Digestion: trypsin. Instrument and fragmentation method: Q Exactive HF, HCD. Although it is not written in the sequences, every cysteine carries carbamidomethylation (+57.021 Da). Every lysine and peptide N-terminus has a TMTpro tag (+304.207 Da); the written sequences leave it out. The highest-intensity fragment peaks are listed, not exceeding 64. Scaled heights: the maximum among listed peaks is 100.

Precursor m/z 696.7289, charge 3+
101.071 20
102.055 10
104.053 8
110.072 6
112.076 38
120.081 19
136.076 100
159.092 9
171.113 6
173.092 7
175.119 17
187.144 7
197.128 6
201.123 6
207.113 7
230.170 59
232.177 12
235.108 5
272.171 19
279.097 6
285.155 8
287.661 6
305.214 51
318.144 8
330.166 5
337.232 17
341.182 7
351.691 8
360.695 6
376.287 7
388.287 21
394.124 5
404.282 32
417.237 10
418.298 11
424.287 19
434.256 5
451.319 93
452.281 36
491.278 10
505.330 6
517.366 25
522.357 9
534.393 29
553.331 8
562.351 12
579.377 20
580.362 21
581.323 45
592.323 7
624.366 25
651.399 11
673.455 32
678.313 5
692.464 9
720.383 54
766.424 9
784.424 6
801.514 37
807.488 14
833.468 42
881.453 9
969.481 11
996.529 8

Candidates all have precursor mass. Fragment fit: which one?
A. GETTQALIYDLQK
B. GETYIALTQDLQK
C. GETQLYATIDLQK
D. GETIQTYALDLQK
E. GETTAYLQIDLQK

Final answer: C, GETQLYATIDLQK. b and y ions matched to peaks: 6 for A, 6 for B, 9 for C, 7 for D and 6 for E.

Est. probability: 90%
Annotated peaks:
* 101.07 = imm(Q)
* 102.06 = imm(E)
* 136.08 = imm(Y)
* 305.21 = cleaved tag
* 330.17 = internal TID
* 451.32 = y1
* 452.28 = y5-NH3 2+
* 491.28 = b2
* 562.35 = y2-NH3
* 579.38 = y2
* 592.32 = b3
* 692.46 = y3
* 720.38 = b4
* 807.49 = y4
* 833.47 = b5
* 996.53 = b6